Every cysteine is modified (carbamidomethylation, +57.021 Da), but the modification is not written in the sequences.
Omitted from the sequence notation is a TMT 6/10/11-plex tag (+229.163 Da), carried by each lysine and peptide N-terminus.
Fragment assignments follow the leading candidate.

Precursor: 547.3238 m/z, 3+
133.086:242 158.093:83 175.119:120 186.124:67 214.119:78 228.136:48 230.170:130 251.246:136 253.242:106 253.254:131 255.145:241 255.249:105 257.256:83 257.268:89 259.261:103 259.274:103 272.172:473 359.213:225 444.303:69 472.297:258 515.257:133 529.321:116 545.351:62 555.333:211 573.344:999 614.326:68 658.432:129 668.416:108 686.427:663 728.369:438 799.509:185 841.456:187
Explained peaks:
175.119 → y1
272.172 → y2
515.257 → y4
614.326 → y5
728.369 → y6
841.456 → y7
359.213 → b1
472.297 → b2
573.344 → b3
686.427 → b4
799.509 → b5
158.093 → y1-NH3
255.145 → y2-NH3
555.333 → b3-H2O
668.416 → b4-H2O
444.303 → a2
545.351 → a3
658.432 → a4
186.124 → internal-NV-CO
214.119 → internal-NV
228.136 → internal-IN
230.170 → whole tag
Call: EITLIINVNEPR
Probability: 0.99
Other contenders: none
Precursor error: -0.7 ppm | Matched intensity: 80% | Cleavages seen: 10 of 11 | Neutral mass: 1638.950 Da | Residues the ladder does not order: N9-E10

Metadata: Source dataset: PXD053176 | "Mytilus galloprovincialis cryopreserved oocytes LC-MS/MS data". Source species: Mytilus galloprovincialis. The sample: material: oocytes; multiplexed conditions: seawater control, DMSO 1.5 M, ethylene glycol 1.5 M, each cryoprotectant with flash freezing or monitored slow freezing; fraction: 5. Enzyme used for proteolysis: trypsin. The peptides were measured on LTQ Orbitrap Elite.